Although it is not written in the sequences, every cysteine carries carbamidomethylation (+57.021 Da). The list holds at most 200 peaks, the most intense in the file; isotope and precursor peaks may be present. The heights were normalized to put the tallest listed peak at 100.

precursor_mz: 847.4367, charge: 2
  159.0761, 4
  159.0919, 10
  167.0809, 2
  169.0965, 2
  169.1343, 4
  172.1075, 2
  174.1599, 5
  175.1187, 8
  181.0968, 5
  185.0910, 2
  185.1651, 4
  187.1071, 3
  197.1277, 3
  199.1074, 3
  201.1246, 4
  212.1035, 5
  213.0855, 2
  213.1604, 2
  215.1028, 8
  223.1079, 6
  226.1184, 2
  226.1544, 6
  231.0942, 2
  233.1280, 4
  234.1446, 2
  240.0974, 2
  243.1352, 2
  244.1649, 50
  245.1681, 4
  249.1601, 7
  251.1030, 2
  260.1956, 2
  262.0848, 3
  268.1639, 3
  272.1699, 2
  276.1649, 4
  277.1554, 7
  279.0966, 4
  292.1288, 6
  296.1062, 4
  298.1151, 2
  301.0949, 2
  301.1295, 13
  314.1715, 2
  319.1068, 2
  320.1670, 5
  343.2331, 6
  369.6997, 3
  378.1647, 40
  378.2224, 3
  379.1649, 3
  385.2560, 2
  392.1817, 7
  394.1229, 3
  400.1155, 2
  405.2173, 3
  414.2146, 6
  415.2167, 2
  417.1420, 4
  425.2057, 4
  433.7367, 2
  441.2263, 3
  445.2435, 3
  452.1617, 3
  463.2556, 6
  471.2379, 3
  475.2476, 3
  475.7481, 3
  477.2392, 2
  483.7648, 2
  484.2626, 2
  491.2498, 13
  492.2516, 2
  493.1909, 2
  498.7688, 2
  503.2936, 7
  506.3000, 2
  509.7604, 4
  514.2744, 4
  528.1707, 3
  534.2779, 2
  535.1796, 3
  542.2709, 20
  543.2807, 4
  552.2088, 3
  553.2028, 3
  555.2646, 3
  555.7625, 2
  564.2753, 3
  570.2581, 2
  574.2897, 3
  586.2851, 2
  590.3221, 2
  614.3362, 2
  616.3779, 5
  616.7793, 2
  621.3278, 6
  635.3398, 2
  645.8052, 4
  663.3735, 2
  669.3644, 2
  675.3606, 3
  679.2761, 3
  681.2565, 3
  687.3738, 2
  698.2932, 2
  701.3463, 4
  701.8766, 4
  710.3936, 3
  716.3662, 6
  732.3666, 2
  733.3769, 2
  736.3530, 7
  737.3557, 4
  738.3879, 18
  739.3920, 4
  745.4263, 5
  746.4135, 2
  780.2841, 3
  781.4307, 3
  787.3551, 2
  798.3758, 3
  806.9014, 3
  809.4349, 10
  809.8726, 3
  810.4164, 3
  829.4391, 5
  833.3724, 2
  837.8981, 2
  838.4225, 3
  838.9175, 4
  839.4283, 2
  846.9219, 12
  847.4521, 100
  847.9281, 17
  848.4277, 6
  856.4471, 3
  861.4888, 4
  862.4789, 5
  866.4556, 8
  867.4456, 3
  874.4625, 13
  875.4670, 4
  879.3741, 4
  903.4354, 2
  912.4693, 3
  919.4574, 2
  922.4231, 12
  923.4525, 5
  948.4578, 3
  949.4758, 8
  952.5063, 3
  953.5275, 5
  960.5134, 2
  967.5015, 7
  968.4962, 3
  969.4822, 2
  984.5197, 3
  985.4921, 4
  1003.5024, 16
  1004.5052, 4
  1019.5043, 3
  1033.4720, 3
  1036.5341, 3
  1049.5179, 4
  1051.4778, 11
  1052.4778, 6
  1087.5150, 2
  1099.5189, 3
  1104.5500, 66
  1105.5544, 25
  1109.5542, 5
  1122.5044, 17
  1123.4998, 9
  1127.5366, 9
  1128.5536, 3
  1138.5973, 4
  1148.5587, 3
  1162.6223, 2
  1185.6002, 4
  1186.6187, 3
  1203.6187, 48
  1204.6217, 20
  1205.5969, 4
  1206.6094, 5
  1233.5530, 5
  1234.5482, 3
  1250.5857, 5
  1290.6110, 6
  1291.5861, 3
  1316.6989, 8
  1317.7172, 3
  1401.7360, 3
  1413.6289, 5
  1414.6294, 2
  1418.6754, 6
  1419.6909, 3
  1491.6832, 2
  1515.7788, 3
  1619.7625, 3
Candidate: VDYIVTEEEINLTR
How sure: firm
Theoretical neutral mass: 1692.8570 Da
Mass error: +1.1 ppm
Bond coverage: 11 of 13
Measured neutral mass: 1692.859 Da
Peak identities:
175.1187 y1
187.1071 a2
215.1028 b2
276.1649 y2
378.1647 b3
379.1649 b3+i
392.1817 int. DYI
463.2556 a4
491.2498 b4
492.2516 b4+i
503.2936 y4
590.3221 b5
616.3779 y5
745.4263 y6
838.4225 precursor-H2O(2+)
838.9175 precursor-NH3(2+)
856.4471 y7-H2O
874.4625 y7
875.4670 y7+i
985.4921 y8-H2O
1003.5024 y8
1004.5052 y8+i
1087.5150 y9-NH3
1104.5500 y9
1105.5544 y9+i
1185.6002 y10-H2O
1203.6187 y10
1204.6217 y10+i
1316.6989 y11

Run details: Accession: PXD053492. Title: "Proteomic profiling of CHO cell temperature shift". Sample origin: Cricetulus griseus. The sample: strain: CHO-K1 (monoclonal antibody producing); material: cells; medium: SFM-II; treatment: temperature shift to 31 °C. Proteolysis: trypsin. The fragmentation method was HCD, and the measurements were made on Orbitrap Eclipse.